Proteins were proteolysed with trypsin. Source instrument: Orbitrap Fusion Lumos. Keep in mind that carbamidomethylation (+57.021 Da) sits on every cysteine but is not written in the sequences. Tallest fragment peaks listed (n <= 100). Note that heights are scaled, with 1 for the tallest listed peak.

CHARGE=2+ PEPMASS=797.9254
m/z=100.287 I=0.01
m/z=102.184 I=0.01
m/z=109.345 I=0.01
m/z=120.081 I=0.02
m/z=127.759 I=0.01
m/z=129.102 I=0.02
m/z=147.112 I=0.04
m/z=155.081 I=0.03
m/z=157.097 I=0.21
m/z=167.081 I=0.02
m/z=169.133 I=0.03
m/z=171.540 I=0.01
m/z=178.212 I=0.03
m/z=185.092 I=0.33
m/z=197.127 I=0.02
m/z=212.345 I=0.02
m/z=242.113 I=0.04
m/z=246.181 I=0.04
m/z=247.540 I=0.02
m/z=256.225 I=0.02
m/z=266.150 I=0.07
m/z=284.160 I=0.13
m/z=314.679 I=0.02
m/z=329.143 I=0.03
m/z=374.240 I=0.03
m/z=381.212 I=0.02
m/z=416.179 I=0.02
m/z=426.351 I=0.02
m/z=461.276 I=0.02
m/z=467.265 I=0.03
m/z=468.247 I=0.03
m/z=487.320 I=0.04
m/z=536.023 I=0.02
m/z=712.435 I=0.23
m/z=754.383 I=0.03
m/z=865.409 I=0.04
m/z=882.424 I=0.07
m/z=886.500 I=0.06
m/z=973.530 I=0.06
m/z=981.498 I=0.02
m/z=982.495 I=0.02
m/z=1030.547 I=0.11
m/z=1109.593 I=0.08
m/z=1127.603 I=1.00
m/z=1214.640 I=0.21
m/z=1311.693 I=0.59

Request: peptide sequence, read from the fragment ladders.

The uncharged mass of the precursor at m/z 797.9254 (2+) is 1593.836 Da.

y ladder as read from the C-terminus, with water plus a proton (19.018) as the base:
y1 147.112: +128.094 = K
y2 246.181: +99.069 = V
y3 374.240: +128.059 = Q
y4 487.320: +113.080 = L/I
y6 712.435: +225.115 = a gap that may be P + Q (this step gives no order)
y8 886.500: +174.065 = possibly S + S
y9 973.530: +87.030 = S
y10 1030.547: +57.017 = G
y11 1127.603: +97.056 = P
y12 1214.640: +87.037 = S
y13 1311.693: +97.053 = P
Going from the last y ion to the whole peptide (MH+): 283.15 = a gap that may be P + W (this step gives no order)

Beginning at a proton (1.007), read the b ions from the N-terminus:
b2 185.092: +184.085 = a gap that may be P + S (this step gives no order)
b3 284.160: +99.068 = V
b4 381.212: +97.052 = P
b5 468.247: +87.035 = S

The steps fix [184.085]VPSPGS[174.065][225.115]LQVK, where a mass stands for residues that they leave open. L stands for leucine or isoleucine, which have the same mass.

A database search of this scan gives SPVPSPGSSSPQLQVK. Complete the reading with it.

184.085 = SP (calculated 184.085)
174.065 = SS (calculated 174.064)
225.115 = PQ (calculated 225.111)
The whole peptide comes to 1593.836 Da, against 1593.836 measured.

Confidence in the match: 99%
Peak identities:
  147.112 y(1)
  246.181 y(2)
  374.240 y(3)
  487.320 y(4)
  712.435 y(6)
  886.500 y(8)
  973.530 y(9)
  1030.547 y(10)
  1127.603 y(11)
  1214.640 y(12)
  1311.693 y(13)
  185.092 b(2)
  284.160 b(3)
  381.212 b(4)
  468.247 b(5)
  129.102 y(1)-H2O
  1109.593 y(11)-H2O
  167.081 b(2)-H2O
  266.150 b(3)-H2O
  865.409 b(10)-H2O
  157.097 a(2)
  155.081 internal-PG
  169.133 internal-PV-CO
  197.127 internal-PV
  242.113 internal-SPG
  329.143 internal-SPGS
  416.179 internal-PGSSS